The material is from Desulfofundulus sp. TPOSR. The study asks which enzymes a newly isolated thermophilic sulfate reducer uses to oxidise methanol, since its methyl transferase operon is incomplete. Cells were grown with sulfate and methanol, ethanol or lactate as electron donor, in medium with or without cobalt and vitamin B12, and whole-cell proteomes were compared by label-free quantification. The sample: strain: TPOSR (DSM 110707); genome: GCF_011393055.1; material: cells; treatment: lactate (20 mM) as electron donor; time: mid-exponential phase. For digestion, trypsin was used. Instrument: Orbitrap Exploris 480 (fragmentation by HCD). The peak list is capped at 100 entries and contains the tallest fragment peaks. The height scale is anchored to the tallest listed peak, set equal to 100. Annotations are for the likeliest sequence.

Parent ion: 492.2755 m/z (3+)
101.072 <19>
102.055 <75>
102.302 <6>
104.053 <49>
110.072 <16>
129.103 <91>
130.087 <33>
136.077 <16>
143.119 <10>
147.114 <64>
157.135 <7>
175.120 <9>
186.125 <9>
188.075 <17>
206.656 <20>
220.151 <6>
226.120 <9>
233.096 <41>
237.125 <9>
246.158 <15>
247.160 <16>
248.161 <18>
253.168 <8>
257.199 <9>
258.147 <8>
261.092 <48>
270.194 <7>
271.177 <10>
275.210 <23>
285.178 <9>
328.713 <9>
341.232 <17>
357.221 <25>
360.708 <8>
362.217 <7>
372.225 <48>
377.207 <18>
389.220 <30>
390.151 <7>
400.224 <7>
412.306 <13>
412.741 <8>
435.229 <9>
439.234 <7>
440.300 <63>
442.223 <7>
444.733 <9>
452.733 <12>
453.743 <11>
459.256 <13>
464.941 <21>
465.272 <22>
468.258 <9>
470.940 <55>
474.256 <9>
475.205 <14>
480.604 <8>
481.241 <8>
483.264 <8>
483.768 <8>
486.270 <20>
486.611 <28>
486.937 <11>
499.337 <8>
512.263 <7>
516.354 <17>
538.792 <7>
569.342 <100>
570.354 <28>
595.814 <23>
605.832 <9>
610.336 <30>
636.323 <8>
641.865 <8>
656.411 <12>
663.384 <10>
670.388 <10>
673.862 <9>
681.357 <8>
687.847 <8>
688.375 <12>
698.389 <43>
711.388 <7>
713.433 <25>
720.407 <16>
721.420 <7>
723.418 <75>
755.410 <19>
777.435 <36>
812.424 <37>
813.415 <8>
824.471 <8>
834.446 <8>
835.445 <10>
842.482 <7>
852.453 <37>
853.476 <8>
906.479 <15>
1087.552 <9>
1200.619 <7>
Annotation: b5 569.34; y1-H2O 129.10; E immonium 102.06; y1 147.11; b4 440.30; precursor-CH4SO+++ 470.94; M immonium 104.05; b6 698.39; b8 812.42; y7 777.44; y1-NH3 130.09; y7++ 389.22; y7-CH4SO 713.43; y7-CH4SO++ 357.22; y2 275.21; precursor-H2O+++ 486.27; Q immonium 101.07; b7 755.41; b3 341.23; y4 516.35; y6 720.41; y8 906.48; a4 412.31; y6-CH4SO 656.41; y8++ 453.74; a6 670.39; y5 663.38; y8-H2O++ 444.73; y6-CH4SO++ 328.71; y2-H2O 257.20; b5++ 285.18; y6++ 360.71; b2-NH3 253.17; y12++ 681.36; b2 270.19; b11 1200.62; y8-CH4SO 842.48
Match: IRAVEEGGM(+15.99)QIKK
Match confidence: almost certain
PTMs: oxidation on M9 | Molecular formula: C62H111N19O20S | Monoisotopic mass: 1473.7973 Da | Error: +5.0 ppm | Bond coverage: 11 of 12 | From protein: Uncharacterized protein (SAMN02745219_02948, A0A1M6KQQ0) | Protein positions: 54-66 | Precursor neutral mass: 1473.805 Da